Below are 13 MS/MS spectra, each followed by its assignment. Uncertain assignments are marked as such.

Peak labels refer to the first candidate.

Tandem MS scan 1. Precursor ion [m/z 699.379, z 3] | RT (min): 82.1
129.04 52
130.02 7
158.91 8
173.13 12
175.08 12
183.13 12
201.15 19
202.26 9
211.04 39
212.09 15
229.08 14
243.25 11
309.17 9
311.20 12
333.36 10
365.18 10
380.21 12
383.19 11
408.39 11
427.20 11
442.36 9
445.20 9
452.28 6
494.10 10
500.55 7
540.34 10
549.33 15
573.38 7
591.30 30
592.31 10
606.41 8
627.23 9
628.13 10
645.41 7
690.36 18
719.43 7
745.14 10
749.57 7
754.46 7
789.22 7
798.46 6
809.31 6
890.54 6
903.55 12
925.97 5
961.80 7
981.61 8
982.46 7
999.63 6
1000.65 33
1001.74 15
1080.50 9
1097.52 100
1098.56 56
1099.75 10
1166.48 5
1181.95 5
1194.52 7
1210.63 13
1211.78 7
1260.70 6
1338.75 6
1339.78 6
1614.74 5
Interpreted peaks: y(1)+ at 175.08, y(3)+ at 333.36, y(5)+ at 591.30, y(6)+ at 690.36, y(8)+ at 903.55, y(8)++ at 452.28, y(9)+ at 1000.65, y(10)+ at 1097.52, y(11)+ at 1210.63, y(12)+ at 1338.75, b(2)+ at 229.08, b(4)+ at 445.20, b(9)+ at 999.63, b(18)++ at 961.80, y(5)-H2O+ at 573.38, y(10)-NH3+ at 1080.50, b(2)-H2O+ at 211.04, b(4)-H2O+ at 427.20, b(6)-H2O+ at 627.23, b(9)-H2O+ at 981.61, a(2)+ at 201.15, y(5)+ 13C at 592.31, y(9)+ 13C at 1001.74, y(10)+ 13C at 1098.56, y(11)+ 13C at 1211.78, y(12)+ 13C at 1339.78
ID: [Acetyl]-VSESLSLKLPPNVVEESAR
Match confidence: high
Explained intensity: 56%; Species: Bos taurus

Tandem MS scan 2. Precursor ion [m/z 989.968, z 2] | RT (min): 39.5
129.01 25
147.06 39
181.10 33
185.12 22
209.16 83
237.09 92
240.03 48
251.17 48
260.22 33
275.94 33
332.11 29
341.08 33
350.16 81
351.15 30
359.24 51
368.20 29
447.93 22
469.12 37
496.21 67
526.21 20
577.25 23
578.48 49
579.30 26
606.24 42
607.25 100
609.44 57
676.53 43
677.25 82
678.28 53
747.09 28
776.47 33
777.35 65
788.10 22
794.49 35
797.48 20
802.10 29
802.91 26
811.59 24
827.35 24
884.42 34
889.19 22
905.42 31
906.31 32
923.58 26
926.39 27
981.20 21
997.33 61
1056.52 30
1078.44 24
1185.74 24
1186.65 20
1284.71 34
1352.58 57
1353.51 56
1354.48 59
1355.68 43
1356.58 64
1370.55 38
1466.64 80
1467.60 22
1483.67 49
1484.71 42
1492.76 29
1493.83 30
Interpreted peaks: y(1)+ at 147.06, y(2)+ at 260.22, y(3)+ at 359.24, y(4)+ at 496.21, y(5)+ at 609.44, y(7)+ at 884.42, y(9)+ at 1056.52, y(10)+ at 1185.74, y(11)+ at 1284.71, y(12)+ at 1355.68, y(13)+ at 1492.76, y(13)++ at 747.09, y(14)++ at 811.59, y(16)++ at 926.39, b(7)+ at 794.49, b(8)+ at 923.58, b(12)+ at 1370.55, b(13)+ at 1483.67, y(1)-H2O+ at 129.01, b(4)-H2O+ at 469.12, b(5)-H2O+ at 606.24, b(5)-NH3+ at 607.25, b(6)-H2O+ at 677.25, b(7)-NH3+ at 777.35, b(8)-H2O+ at 905.42, b(10)-NH3+ at 1078.44, parent-H2O++ at 981.20, y(10)+ 13C at 1186.65, b(13)+ 13C at 1484.71, y(13)+ 13C at 1493.83
ID: QQTQ[Deamidated]HAVEGDC[Carbamidomethyl]DIHVLK
Match confidence: low
Other possibilities: QQ[Deamidated]TQHAVEGDC[Carbamidomethyl]DIHVLK (very low); Q[Deamidated]QTQHAVEGDC[Carbamidomethyl]DIHVLK (very low)
Species: Bos taurus

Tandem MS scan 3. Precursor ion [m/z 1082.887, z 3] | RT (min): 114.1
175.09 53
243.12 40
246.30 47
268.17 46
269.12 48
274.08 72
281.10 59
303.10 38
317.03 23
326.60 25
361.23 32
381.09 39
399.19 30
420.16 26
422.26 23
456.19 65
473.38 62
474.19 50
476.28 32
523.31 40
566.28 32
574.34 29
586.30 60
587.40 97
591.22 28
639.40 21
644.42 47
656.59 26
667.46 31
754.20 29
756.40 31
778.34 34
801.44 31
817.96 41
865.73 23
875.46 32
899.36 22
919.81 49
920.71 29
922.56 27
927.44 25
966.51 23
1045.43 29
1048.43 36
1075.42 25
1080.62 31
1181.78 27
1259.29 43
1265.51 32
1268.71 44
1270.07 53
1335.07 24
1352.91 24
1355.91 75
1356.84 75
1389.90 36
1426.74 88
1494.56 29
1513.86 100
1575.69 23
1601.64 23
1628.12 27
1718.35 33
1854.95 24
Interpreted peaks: y(1)+ at 175.09, y(2)+ at 303.10, y(4)+ at 473.38, y(5)+ at 586.30, y(7)+ at 756.40, y(8)+ at 919.81, y(10)+ at 1181.78, y(10)++ at 591.22, y(11)+ at 1268.71, y(12)+ at 1355.91, y(13)+ at 1426.74, y(14)+ at 1513.86, b(2)+ at 274.08, b(3)+ at 361.23, b(5)+ at 587.40, b(6)+ at 644.42, y(3)-NH3+ at 399.19, b(16)-H2O+ at 1601.64, b(16)-H2O++ at 801.44, a(2)+ at 246.30, b(4)-H2O+ or y(4)-NH3+ at 456.19, y(8)+ 13C at 920.71, y(12)+ 13C at 1356.84
ID: C[Carbamidomethyl]ISLLGM[Oxidation]EGGGIAESQISASSVYYGILGLQR picked at isotope +1
Match confidence: high
Explained intensity: 48%; Species: Danio rerio

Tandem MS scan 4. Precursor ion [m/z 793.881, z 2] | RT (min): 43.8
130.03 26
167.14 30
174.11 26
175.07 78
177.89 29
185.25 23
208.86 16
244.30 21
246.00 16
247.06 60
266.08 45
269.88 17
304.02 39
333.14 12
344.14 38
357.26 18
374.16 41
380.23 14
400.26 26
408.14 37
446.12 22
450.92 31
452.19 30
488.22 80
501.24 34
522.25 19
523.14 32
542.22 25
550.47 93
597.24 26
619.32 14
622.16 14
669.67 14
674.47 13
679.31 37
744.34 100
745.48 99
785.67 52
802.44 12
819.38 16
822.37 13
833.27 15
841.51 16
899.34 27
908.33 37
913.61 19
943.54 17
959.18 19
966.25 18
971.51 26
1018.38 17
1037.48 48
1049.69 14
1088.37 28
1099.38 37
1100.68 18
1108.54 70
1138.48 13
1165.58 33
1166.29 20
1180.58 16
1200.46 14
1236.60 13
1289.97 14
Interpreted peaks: y(1)+ at 175.07, y(2)+ at 304.02, y(4)+ at 488.22, y(8)+ at 908.33, y(9)+ at 1037.48, y(10)+ at 1108.54, y(14)++ at 744.34, b(4)+ at 408.14, b(7)+ at 679.31, b(9)+ at 899.34, b(11)+ at 1099.38, y(3)-NH3+ at 400.26, a(4)+ at 380.23, a(6)+ at 522.25, b(6)+ or b(11)++ at 550.47, parent-NH3++ at 785.67
ID: VGGH[Carbamidomethyl]AAEYGAEALER
Match confidence: moderate

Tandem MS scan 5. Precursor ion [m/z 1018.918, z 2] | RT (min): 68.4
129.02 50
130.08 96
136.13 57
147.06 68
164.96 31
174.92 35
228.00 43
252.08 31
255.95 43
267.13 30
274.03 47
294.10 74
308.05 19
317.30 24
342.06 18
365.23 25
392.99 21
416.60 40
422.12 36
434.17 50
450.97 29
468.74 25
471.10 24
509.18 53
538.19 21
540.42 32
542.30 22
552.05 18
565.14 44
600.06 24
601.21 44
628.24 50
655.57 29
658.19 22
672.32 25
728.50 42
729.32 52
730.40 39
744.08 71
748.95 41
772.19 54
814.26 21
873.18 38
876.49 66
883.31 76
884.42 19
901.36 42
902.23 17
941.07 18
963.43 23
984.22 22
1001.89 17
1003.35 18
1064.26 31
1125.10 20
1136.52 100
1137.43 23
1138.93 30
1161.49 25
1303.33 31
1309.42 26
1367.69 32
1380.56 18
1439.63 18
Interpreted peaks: y(1)+ at 147.06, y(2)+ at 294.10, y(3)+ at 365.23, y(4)+ at 422.12, y(5)+ at 509.18, y(6)+ at 672.32, y(7)+ at 729.32, y(8)+ at 876.49, y(10)+ at 1136.52, b(2)+ at 274.03, b(3)+ at 434.17, b(6)+ at 772.19, b(7)+ at 901.36, b(9)+ at 1161.49, y(1)-H2O+ at 129.02, b(2)-H2O+ at 255.95, b(7)-H2O+ at 883.31, a(1)+ at 174.92, Imm-Y at 136.13, b(7)-H2O+ 13C at 884.42, b(7)+ 13C at 902.23, y(10)+ 13C at 1137.43
ID: [Acetyl]-C[Carbamidomethyl]AC[Carbamidomethyl]SNHEPYFGYSGAFK
Match confidence: moderate

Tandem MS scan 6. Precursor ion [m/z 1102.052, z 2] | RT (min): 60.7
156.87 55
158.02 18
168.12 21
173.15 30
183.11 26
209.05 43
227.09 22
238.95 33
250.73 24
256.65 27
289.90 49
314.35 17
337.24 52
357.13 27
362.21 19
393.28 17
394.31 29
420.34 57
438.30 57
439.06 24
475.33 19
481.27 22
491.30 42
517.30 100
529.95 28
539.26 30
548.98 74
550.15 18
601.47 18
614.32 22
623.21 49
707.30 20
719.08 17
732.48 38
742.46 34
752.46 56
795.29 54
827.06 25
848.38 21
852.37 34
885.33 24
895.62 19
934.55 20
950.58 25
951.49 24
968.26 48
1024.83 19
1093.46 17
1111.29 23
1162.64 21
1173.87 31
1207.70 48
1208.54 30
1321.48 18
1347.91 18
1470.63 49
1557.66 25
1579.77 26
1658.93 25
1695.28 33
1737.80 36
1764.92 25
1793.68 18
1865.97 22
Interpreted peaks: y(4)+ at 420.34, y(5)+ at 517.30, y(10)+ at 934.55, y(16)+ at 1579.77, y(18)+ at 1764.92, y(19)+ at 1865.97, b(4)+ at 337.24, b(5)+ at 438.30, b(7)+ at 623.21, b(3)-NH3+ at 183.11, b(6)-H2O+ at 491.30, b(8)-H2O+ at 752.46, a(6)+ at 481.27, a(8)+ or b(16)++ at 742.46
ID: GAAHTANFLLNASGGTTTPASSR picked at isotope +1
Match confidence: high
Explained intensity: 29%; Species: Danio rerio

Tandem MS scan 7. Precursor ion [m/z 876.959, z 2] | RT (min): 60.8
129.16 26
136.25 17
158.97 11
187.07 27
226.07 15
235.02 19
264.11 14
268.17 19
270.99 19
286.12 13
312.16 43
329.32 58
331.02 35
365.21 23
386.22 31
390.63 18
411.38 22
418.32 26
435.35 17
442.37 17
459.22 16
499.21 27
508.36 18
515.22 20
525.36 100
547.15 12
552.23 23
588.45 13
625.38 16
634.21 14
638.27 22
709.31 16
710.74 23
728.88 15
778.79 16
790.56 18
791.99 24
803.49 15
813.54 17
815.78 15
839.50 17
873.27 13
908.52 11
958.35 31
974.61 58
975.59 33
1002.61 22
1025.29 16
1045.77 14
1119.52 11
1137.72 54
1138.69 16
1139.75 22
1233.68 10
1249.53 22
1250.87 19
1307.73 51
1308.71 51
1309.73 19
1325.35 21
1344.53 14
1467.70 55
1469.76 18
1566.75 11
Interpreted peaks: y(3)+ at 329.32, y(5)+ at 525.36, y(9)+ at 974.61, y(10)+ at 1137.72, y(11)+ at 1250.87, y(12)+ at 1307.73, y(13)+ at 1467.70, y(14)+ at 1566.75, b(2)+ at 187.07, b(3)+ at 286.12, y(3)-NH3+ at 312.16, y(4)-NH3+ at 411.38, y(5)-NH3+ at 508.36, y(11)-NH3+ at 1233.68, b(3)-H2O+ at 268.17, b(12)-NH3+ at 1308.71, a(2)+ at 158.97, a(4)+ at 418.32, a(6)+ at 588.45, Imm-Y at 136.25, y(9)+ 13C at 975.59, y(10)+ 13C at 1138.69, b(12)-NH3+ 13C at 1309.73
ID: VSVC[Carbamidomethyl]GLYTYGKPVPGR
Match confidence: very high
Explained intensity: 49%; Species: Bos taurus; Peptide ends: one end was not made by the enzyme

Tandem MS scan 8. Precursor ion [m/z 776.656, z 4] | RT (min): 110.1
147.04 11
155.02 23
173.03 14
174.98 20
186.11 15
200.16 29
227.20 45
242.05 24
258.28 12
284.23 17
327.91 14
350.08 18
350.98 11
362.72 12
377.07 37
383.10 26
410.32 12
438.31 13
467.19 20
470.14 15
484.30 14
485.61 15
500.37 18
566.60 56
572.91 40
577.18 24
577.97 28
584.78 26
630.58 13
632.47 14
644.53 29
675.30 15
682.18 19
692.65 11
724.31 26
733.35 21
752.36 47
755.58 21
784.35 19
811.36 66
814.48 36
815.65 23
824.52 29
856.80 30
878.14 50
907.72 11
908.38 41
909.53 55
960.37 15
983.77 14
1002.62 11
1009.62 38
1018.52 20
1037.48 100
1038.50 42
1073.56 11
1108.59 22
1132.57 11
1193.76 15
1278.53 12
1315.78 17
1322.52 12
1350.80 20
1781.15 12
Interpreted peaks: y(1)+ at 174.98, y(3)+ at 383.10, y(5)++ at 284.23, y(7)+ at 752.36, y(7)++ at 377.07, y(10)+ at 1009.62, y(11)+ at 1108.59, y(16)++ at 878.14, b(5)+ at 577.18, b(6)+ at 724.31, b(6)++ at 362.72, b(7)+ at 811.36, b(9)+ at 1037.48, b(11)+ at 1278.53, b(12)++ at 675.30, b(15)++ at 856.80, b(10)-H2O+ at 1132.57, y(9)+ or b(8)+ at 908.38, b(9)+ 13C at 1038.50
ID: RFGSEFSPELQASFQK[Carbamidomethyl]VVTGVANALAHR
Match confidence: moderate

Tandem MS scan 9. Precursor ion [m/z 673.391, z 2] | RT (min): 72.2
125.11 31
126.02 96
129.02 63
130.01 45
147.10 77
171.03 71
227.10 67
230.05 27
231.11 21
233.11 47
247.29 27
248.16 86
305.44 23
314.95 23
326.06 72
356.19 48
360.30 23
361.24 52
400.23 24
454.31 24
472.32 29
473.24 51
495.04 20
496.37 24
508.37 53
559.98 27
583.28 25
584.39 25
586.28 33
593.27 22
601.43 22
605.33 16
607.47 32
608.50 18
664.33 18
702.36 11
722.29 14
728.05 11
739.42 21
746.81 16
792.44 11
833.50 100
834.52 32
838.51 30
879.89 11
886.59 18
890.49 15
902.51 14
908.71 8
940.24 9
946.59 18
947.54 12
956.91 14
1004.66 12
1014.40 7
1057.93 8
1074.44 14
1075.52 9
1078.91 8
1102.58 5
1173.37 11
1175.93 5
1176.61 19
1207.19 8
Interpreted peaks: y(1)+ at 147.10, y(2)+ at 248.16, y(3)+ at 361.24, y(4)+ at 508.37, y(5)+ at 607.47, y(7)+ at 833.50, y(8)+ at 946.59, b(1)+ at 171.03, b(3)+ at 400.23, b(6)+ at 739.42, b(7)+ at 838.51, y(1)-H2O+ at 129.02, b(4)-NH3+ at 496.37, b(5)-NH3+ at 593.27, b(6)-NH3+ at 722.29, parent-H2O++ at 664.33, y(7)+ 13C at 834.52, y(8)+ 13C at 947.54
ID: [Acetyl]-KTQIPEVFLTK
Match confidence: high
Explained intensity: 41%; Species: Bos taurus

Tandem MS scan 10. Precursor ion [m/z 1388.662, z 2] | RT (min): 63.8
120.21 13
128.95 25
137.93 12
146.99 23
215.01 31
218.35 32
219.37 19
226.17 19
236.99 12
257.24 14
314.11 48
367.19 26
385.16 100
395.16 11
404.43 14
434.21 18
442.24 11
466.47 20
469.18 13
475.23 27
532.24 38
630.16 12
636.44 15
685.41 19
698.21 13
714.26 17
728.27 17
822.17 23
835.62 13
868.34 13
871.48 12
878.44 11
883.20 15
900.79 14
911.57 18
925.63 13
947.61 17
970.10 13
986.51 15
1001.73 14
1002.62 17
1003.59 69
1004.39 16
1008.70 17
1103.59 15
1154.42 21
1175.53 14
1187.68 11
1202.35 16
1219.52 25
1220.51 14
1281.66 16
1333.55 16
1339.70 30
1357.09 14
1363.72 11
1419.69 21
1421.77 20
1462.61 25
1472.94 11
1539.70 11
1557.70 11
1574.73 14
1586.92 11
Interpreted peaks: y(1)+ at 146.99, y(2)+ at 218.35, y(4)+ at 475.23, y(9)+ at 1003.59, y(11)+ at 1219.52, y(12)+ at 1333.55, y(14)+ at 1574.73, y(23)++ at 1281.66, b(2)+ at 215.01, b(3)+ at 314.11, b(4)+ at 385.16, b(5)+ at 532.24, b(9)+ at 1002.62, b(10)+ at 1103.59, y(9)-NH3+ at 986.51, b(4)-H2O+ at 367.19, b(14)-H2O+ at 1539.70, b(14)+ or y(14)-NH3+ at 1557.70, Imm-F at 120.21, y(11)+ 13C at 1220.51
ID: [Acetyl]-GDVAFVKDQTVIQNTDGNNNEAWAK
Match confidence: high
Explained intensity: 45%; Species: Bos taurus

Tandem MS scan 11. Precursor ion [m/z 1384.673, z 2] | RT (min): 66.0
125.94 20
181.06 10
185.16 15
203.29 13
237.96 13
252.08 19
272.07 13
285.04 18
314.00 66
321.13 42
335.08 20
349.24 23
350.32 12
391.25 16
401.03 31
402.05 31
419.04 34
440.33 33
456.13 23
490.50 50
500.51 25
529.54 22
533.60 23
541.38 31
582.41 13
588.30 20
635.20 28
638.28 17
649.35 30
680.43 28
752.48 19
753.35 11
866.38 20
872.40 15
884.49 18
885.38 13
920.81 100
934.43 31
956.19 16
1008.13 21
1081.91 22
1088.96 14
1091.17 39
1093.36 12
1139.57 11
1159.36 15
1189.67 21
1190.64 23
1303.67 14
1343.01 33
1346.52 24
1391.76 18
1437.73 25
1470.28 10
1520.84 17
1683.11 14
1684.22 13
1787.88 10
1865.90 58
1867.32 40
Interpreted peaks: y(2)+ at 272.07, y(4)+ at 440.33, y(5)+ at 541.38, y(6)+ at 638.28, y(8)+ at 752.48, y(10)+ at 920.81, y(13)+ at 1189.67, y(14)+ at 1303.67, y(19)+ at 1865.90, b(3)+ at 314.00, y(22)-H2O++ at 1091.17, b(9)-H2O+ at 884.49, y(8)+ 13C at 753.35, b(9)-H2O+ 13C at 885.38
ID: EPSAPSFSVPSYQSNTPAPAGGPTPAPR picked at isotope +1
Match confidence: high
Explained intensity: 32%; Species: Danio rerio

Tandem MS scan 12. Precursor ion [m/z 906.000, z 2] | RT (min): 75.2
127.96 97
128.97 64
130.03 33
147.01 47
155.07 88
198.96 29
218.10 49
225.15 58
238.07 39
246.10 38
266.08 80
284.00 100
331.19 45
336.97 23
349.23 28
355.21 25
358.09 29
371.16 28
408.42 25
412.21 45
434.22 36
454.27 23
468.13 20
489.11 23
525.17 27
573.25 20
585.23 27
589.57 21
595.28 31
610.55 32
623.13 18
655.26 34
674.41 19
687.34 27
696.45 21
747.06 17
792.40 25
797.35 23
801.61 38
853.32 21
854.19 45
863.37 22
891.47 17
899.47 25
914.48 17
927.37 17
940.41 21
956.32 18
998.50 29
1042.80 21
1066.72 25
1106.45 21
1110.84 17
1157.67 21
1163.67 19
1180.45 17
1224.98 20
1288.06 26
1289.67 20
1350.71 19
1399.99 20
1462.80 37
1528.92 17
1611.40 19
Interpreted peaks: y(1)+ at 147.01, y(2)+ at 218.10, y(3)+ at 331.19, y(5)+ at 573.25, y(6)+ at 687.34, y(7)+ at 801.61, y(8)+ at 914.48, y(9)+ at 1042.80, y(10)+ at 1157.67, b(2)+ at 284.00, b(3)+ at 412.21, b(4)+ at 525.17, b(13)++ at 797.35, b(2)-H2O+ at 266.08, b(9)-H2O+ at 1106.45, b(11)-NH3+ at 1350.71, b(12)-H2O+ at 1462.80, a(1)+ at 127.96
ID: [Acetyl]-LQQLEDKLNNELLAK
Match confidence: high
Explained intensity: 37%; Species: Bos taurus

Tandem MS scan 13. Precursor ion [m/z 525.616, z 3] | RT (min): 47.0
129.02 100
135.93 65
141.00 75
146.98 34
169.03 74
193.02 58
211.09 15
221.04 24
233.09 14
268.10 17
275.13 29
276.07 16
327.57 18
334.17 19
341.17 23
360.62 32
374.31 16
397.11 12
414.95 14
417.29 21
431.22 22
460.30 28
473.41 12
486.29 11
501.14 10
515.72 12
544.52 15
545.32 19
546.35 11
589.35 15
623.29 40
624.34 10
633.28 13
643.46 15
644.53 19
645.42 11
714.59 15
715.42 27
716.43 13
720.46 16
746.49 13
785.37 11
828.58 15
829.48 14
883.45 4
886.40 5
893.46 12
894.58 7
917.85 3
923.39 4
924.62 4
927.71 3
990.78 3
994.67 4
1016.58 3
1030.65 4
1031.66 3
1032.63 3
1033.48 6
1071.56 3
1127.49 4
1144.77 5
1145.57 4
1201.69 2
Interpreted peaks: y(1)+ at 146.98, y(2)+ at 275.13, y(3)+ at 374.31, y(6)+ at 633.28, y(7)+ at 746.49, y(8)+ at 893.46, y(9)+ at 1030.65, b(2)+ at 169.03, b(3)+ at 268.10, b(5)+ at 545.32, b(11)+ at 1201.69, y(1)-H2O+ at 129.02, a(2)+ at 141.00, y(4)+ or b(4)+ at 431.22, y(9)++ or b(9)++ at 515.72, Imm-Y at 135.93, y(8)+ 13C at 894.58, y(9)+ 13C at 1031.66
ID: [Delta:H(2)C(2)]-AAVYNHFISDGVKK
Match confidence: high
Explained intensity: 45%; Species: Bos taurus

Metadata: Species of origin: Danio rerio. Digested with trypsin. The spectra come from LTQ Orbitrap, and fragmentation was by HCD. The fragment scans are low resolution (about ±0.5 m/z).